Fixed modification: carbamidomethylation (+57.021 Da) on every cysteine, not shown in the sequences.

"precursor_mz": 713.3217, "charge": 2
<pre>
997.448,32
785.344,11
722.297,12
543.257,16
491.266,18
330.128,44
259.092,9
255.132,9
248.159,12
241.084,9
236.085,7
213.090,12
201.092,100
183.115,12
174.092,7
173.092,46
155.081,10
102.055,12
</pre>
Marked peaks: {"y_2": 248.159, "y_4": 491.266, "y_8": 997.448, "b_3": 330.128, "a_2": 173.092, "internal EE": 259.092, "immonium E": 102.055}
Plausible peptides: {"AEEVPDMYGWTK": "highly likely, 90%"}
Chemical formula: C64H92N14O21S
Calculated mass: 1424.6282 Da
Cleavages seen: 4 of 11
Protein match: Penicillin-binding protein 2x (pbpX, P14677)
Position in protein: 693-704
Taxon: Streptococcus pneumoniae
Precursor neutral mass: 1424.629 Da
Residues the ladder does not order: A1-E3, P5-Y8, G9-W10, T11-K12

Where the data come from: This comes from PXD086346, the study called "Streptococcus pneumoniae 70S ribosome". Sample organism: Streptococcus pneumoniae TIGR4. The study checks for ribosomal protein bL27 and its N-terminal processing in purified 70S ribosomes of Streptococcus pneumoniae. Ribosomes from wild-type TIGR4 are compared with those from a TIGR4 mutant lacking the Prp protease, one run each. Experimental condition: strain: TIGR4; material: purified 70S ribosome; genotype: wild type; extract: in-gel trypsin digest, three gel slices. Protein cleavage by trypsin. For these measurements the instrument was Q Exactive HF.